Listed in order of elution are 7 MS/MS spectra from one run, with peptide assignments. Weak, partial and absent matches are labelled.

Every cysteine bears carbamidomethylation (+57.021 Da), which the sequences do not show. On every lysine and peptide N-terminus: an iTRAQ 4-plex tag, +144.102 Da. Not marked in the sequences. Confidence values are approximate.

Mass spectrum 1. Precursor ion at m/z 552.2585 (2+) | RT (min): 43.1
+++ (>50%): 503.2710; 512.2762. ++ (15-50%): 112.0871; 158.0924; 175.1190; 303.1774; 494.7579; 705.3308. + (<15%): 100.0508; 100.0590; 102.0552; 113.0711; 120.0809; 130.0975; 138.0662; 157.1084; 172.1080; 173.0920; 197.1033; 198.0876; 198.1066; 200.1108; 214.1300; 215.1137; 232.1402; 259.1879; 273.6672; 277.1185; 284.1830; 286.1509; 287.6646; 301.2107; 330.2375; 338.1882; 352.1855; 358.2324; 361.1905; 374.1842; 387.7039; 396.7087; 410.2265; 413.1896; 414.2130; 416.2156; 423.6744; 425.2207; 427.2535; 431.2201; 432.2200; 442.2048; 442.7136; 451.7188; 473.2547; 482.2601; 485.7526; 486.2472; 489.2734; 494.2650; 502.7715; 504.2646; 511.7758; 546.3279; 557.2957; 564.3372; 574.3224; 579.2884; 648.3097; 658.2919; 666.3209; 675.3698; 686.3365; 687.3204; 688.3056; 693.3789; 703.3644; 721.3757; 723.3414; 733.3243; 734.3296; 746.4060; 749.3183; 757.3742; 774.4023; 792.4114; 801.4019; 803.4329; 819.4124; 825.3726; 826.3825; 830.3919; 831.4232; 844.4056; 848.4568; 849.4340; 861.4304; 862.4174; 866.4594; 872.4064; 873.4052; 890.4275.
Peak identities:
| m/z | ion |
|---|---|
| 175.1190 | y1 +R |
| 232.1402 | y2 +G |
| 303.1774 | y3 +A |
| 432.2200 | y4 +E |
| 579.2884 | y5 +F |
| 301.2107 | b1 +R |
| 358.2324 | b2 +G |
| 157.1084 | y1-H2O |
| 158.0924 | y1-NH3 |
| 214.1300 | y2-H2O |
| 215.1137 | y2-NH3 |
| 286.1509 | y3-NH3 |
| 414.2130 | y4-H2O |
| 648.3097 | y6-H3PO4 |
| 705.3308 | y7-H3PO4 |
| 427.2535 | b3-H3PO4 |
| 574.3224 | b4-H3PO4 |
| 287.6646 | b4-H3PO4++ |
| 703.3644 | b5-H3PO4 |
| 352.1855 | b5-H3PO4++ |
| 774.4023 | b6-H3PO4 |
| 387.7039 | b6-H3PO4++ |
| 831.4232 | b7-H3PO4 |
| 416.2156 | b7-H3PO4++ |
| 330.2375 | a2 |
| 503.2710 | prec-H3PO4++ |
| 277.1185 | internal FE |
| 102.0552 | imm E |
| 112.0871 | imm R-NH3 |
| 120.0809 | imm F |
Suggested sequence: RGS[Phospho]FEAGR, probability 0.99
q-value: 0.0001
Observed mass: 1102.502 Da

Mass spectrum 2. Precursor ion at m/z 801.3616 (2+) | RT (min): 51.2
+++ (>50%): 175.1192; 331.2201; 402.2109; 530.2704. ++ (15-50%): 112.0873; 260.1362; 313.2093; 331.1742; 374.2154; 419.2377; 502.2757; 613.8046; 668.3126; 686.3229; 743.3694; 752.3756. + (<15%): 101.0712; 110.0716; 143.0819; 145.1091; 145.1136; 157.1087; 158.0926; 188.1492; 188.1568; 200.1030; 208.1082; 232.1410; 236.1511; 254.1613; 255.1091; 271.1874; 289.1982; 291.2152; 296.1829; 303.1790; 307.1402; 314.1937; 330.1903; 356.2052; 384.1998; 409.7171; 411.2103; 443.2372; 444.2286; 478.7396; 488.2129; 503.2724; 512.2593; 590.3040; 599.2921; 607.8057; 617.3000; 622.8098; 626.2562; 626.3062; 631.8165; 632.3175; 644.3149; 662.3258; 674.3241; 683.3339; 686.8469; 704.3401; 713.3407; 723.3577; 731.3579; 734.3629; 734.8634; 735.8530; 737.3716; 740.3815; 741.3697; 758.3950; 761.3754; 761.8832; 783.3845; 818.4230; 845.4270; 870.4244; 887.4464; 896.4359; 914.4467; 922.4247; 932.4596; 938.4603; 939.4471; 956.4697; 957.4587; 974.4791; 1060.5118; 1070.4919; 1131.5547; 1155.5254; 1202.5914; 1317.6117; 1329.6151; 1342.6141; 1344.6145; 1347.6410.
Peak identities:
| m/z | ion |
|---|---|
| 175.1192 | y1 +R |
| 331.2201 | y2 +R |
| 503.2724 | y4 +GD |
| 818.4230 | y7 +PAF |
| 409.7171 | y7++ |
| 260.1362 | b1 +D |
| 331.1742 | b2 +A |
| 402.2109 | b3 +A |
| 530.2704 | b4 +Q |
| 617.3000 | b5 +S |
| 157.1087 | y1-H2O |
| 158.0926 | y1-NH3 |
| 313.2093 | y2-H2O |
| 314.1937 | y2-NH3 |
| 887.4464 | y8-H3PO4 |
| 444.2286 | y8-H3PO4++ |
| 974.4791 | y9-H3PO4 |
| 622.8098 | y12-H3PO4++ |
| 384.1998 | b3-H2O |
| 512.2593 | b4-H2O |
| 599.2921 | b5-H2O |
| 686.3229 | b6-H3PO4 |
| 783.3845 | b7-H3PO4 |
| 232.1410 | a1 |
| 303.1790 | a2 |
| 374.2154 | a3 |
| 502.2757 | a4 |
| 752.3756 | prec-H3PO4++ |
| 143.0819 | internal AA |
| 200.1030 | internal AQ |
| 488.2129 | internal PAFGD |
| 644.3149 | internal PAFGDR |
| 101.0712 | imm Q |
| 112.0873 | imm R-NH3 |
| 145.1091 | cleaved tag |
Suggested sequence: DAAQSS[Phospho]PAFGDRR, probability 0.99
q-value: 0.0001
Observed mass: 1600.709 Da

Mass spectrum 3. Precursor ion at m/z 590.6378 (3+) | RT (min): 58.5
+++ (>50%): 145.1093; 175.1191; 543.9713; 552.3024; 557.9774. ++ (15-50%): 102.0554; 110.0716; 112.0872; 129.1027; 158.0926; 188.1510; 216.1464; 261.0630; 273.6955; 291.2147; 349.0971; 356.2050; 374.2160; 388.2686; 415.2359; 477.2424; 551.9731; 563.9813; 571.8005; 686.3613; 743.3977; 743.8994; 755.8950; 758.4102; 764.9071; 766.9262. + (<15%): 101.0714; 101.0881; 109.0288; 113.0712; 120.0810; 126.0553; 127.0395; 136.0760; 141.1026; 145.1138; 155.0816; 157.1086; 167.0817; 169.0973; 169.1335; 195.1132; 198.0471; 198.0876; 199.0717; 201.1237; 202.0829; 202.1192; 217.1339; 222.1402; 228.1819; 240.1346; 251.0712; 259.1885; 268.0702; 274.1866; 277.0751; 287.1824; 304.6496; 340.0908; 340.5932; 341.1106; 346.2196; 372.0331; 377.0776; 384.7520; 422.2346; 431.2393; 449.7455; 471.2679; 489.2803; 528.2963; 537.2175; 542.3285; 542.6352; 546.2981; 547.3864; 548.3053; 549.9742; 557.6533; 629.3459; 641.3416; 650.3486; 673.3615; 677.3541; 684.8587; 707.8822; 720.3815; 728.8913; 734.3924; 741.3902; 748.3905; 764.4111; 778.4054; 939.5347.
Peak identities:
| m/z | ion |
|---|---|
| 175.1191 | y1 +R |
| 477.2424 | y5 |
| 415.2359 | y8++ +PVR |
| 216.1464 | b1 +A |
| 287.1824 | b2 +A |
| 374.2160 | b3 +S |
| 471.2679 | b4 +P |
| 157.1086 | y1-H2O |
| 158.0926 | y1-NH3 |
| 449.7455 | y9-H3PO4++ |
| 728.8913 | y14-H3PO4++ |
| 356.2050 | b3-H2O |
| 422.2346 | b7-H3PO4++ |
| 188.1510 | a1 |
| 259.1885 | a2 |
| 346.2196 | a3 |
| 557.9774 | prec-H3PO4+++ |
| 112.0872 | imm R-NH3 |
| 120.0810 | imm F |
| 145.1093 | cleaved tag |
Suggested sequence: AASPFRS[Phospho]PVRGASSR, probability 0.98
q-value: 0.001
Observed mass: 1768.892 Da

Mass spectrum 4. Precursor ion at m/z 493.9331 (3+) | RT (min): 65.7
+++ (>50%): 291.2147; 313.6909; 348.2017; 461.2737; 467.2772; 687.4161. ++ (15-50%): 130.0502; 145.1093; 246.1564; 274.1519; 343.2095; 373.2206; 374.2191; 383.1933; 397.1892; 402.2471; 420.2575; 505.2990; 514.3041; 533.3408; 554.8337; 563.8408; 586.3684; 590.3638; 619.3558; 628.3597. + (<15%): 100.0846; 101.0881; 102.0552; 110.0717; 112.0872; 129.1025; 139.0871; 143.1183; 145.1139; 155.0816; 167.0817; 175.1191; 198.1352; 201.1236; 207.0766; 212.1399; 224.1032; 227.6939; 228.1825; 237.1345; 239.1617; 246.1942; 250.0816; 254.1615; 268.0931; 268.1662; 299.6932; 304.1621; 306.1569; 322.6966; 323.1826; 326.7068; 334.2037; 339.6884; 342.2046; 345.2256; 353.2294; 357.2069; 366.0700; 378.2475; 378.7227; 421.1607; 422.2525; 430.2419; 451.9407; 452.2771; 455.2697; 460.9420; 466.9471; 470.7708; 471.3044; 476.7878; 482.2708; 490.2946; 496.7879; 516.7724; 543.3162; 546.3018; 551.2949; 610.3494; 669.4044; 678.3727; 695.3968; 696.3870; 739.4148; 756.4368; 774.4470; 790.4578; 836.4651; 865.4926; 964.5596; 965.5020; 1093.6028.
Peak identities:
| m/z | ion |
|---|---|
| 291.2147 | y1 +K |
| 420.2575 | y2 +E |
| 533.3408 | y3 +I |
| 590.3638 | y4 +G |
| 687.4161 | y5 +P |
| 274.1519 | b1 +E |
| 373.2206 | b2 +V |
| 313.6909 | b4++ +PR |
| 397.1892 | b5++ +S[Phospho] |
| 402.2471 | y2-H2O |
| 669.4044 | y5-H2O |
| 756.4368 | y6-H3PO4 |
| 378.7227 | y6-H3PO4++ |
| 505.2990 | y8-H3PO4++ |
| 554.8337 | y9-H3PO4++ |
| 695.3968 | b5-H3PO4 |
| 348.2017 | b5-H3PO4++ |
| 546.3018 | b9-H3PO4++ |
| 246.1564 | a1 |
| 345.2256 | a2 |
| 461.2737 | prec-H3PO4+++ |
| 155.0816 | internal PG |
| 254.1615 | internal PR |
| 268.1662 | internal PGI |
| 353.2294 | internal VPR |
| 421.1607 | internal PRS[Phospho] |
| 102.0552 | imm E |
| 112.0872 | imm R-NH3 |
| 145.1093 | cleaved tag |
Suggested sequence: EVPRS[Phospho]PGIEK, probability 0.99
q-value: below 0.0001
Observed mass: 1478.777 Da

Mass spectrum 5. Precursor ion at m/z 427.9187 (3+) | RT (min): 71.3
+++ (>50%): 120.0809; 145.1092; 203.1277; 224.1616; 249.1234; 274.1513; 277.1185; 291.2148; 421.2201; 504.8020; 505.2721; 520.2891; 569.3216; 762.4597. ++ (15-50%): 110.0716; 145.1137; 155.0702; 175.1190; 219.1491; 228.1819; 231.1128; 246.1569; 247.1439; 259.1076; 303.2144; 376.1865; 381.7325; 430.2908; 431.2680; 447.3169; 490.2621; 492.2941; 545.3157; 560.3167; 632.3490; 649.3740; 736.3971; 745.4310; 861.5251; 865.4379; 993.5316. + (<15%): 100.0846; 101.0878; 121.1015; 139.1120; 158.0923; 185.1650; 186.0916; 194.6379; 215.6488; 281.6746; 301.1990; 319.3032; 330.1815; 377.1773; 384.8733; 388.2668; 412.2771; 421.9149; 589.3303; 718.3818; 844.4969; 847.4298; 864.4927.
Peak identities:
| m/z | ion |
|---|---|
| 291.2148 | y1 +K |
| 447.3169 | y2 +R |
| 224.1616 | y2++ |
| 281.6746 | y3++ +D |
| 649.3740 | y4 +S |
| 762.4597 | y5 +I |
| 381.7325 | y5++ |
| 861.5251 | y6 +V |
| 431.2680 | y6++ |
| 504.8020 | y7++ +F |
| 274.1513 | b1 +E |
| 421.2201 | b2 +F |
| 520.2891 | b3 +V |
| 430.2908 | y2-NH3 |
| 215.6488 | y2-NH3++ |
| 545.3157 | y3-NH3 |
| 632.3490 | y4-NH3 |
| 745.4310 | y5-NH3 |
| 844.4969 | y6-NH3 |
| 246.1569 | a1 |
| 492.2941 | a3 |
| 421.9149 | prec-H2O+++ |
| 219.1491 | internal FV-CO |
| 247.1439 | internal FV |
| 120.0809 | imm F |
| 145.1092 | cleaved tag |
Suggested sequence: EFVISDRK, probability 0.99
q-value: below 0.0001
Observed mass: 1280.734 Da

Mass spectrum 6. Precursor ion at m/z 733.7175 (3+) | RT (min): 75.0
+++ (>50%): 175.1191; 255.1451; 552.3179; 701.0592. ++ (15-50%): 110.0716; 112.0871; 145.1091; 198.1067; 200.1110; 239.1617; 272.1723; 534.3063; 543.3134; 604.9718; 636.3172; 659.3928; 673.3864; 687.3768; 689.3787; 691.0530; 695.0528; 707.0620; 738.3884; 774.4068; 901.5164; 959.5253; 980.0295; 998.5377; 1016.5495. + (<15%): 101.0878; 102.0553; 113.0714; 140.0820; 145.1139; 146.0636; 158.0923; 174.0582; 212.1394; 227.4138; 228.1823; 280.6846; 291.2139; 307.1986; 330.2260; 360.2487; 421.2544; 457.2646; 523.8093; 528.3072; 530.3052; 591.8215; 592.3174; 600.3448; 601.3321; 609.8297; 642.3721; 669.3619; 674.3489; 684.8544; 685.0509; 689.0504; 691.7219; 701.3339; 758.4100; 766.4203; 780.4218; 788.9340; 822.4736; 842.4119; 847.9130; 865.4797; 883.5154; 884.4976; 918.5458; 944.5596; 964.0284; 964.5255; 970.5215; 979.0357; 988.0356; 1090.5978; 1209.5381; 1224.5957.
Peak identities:
| m/z | ion |
|---|---|
| 175.1191 | y1 +R |
| 272.1723 | y2 +P |
| 600.3448 | y6 |
| 687.3768 | y7 +S |
| 659.3928 | b5 |
| 901.5164 | b7 +IE |
| 1016.5495 | b8 +D |
| 673.3864 | b10++ +GK |
| 158.0923 | y1-NH3 |
| 255.1451 | y2-NH3 |
| 669.3619 | y7-H2O |
| 543.3134 | y10-H3PO4++ |
| 457.2646 | b3-H2O |
| 642.3721 | b5-NH3 |
| 883.5154 | b7-H2O |
| 884.4976 | b7-NH3 |
| 998.5377 | b8-H2O |
| 964.0284 | b17-H3PO4++ |
| 360.2487 | a2 |
| 701.0592 | prec-H3PO4+++ |
| 102.0553 | imm E |
| 112.0871 | imm R-NH3 |
| 145.1091 | cleaved tag |
| 964.5255 | b17-H3PO4++ isotope |
Suggested sequence: RSSLAIEDGKS[Phospho]SGLGTPR, probability 0.65; alternatively RSSLAIEDGKSS[Phospho]GLGTPR, probability 0.15
Observed mass: 2198.131 Da

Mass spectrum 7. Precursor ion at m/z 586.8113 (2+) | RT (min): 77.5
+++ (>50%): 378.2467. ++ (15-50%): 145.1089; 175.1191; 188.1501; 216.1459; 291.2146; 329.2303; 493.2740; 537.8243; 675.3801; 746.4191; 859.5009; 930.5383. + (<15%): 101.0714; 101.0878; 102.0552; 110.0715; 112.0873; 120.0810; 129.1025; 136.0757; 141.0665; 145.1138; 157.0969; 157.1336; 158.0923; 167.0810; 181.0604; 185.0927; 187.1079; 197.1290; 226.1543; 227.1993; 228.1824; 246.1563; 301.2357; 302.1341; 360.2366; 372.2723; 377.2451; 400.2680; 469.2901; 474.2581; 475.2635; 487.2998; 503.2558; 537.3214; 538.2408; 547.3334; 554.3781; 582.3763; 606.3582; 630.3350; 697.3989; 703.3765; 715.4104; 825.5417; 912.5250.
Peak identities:
| m/z | ion |
|---|---|
| 291.2146 | y1 +K |
| 378.2467 | y2 +S |
| 493.2740 | y3 +D |
| 606.3582 | y4 +I |
| 216.1459 | b1 +A |
| 329.2303 | b2 +L |
| 400.2680 | b3 +A |
| 360.2366 | y2-H2O |
| 475.2635 | y3-H2O |
| 675.3801 | y5-H3PO4 |
| 746.4191 | y6-H3PO4 |
| 859.5009 | y7-H3PO4 |
| 469.2901 | b4-H3PO4 |
| 582.3763 | b5-H3PO4 |
| 697.3989 | b6-H3PO4 |
| 188.1501 | a1 |
| 301.2357 | a2 |
| 372.2723 | a3 |
| 537.8243 | prec-H3PO4++ |
| 145.1089 | cleaved tag |
Suggested sequence: ALAS[Phospho]IDSK, probability 0.99
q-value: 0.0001
Observed mass: 1171.608 Da

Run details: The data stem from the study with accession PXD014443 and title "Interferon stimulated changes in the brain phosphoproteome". Sampled organism(s): Mus musculus. The sample: material: primary astrocytes; extract: singly phosphorylated peptides; fraction: 2. The proteins were cleaved with trypsin. Measured on Q Exactive.